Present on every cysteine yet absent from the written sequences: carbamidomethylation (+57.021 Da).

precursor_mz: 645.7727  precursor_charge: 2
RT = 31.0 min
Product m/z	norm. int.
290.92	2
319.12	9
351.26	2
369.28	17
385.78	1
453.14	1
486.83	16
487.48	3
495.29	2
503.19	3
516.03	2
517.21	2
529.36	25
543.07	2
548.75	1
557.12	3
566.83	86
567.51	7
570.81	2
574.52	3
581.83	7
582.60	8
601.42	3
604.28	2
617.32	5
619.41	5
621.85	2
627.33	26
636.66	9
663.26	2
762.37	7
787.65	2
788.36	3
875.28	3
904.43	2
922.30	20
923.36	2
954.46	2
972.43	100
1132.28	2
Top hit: SACPSCVCPPR (prob. 99%)
Mods: only the fixed ones
Error: -0.5 ppm
Explained intensity: 77%
Protein: Spider venom protein (NPIL_275751, A0A8X6U5C5)
Residues: 312-322
Precursor neutral mass: 1289.531 Da
Marked peaks: 319.12: b3 | 351.26: y3-H2O | 369.28: y3 | 486.83: y8 2+ | 503.19: b5 | 529.36: y4 | 566.83: y9 2+ | 636.66: precursor-H2O 2+ | 663.26: b6 | 762.37: b7 | 788.36: y6 | 875.28: y7 | 904.43: b8-H2O | 922.30: b8 | 923.36: b8 M+1 | 954.46: y8-H2O | 972.43: y8

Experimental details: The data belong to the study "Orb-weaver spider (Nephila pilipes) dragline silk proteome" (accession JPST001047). The sample was prepared from Nephila pilipes. For digestion, trypsin was used. Instrument = LTQ Orbitrap. The fragment scans are low resolution (about ±0.5 m/z).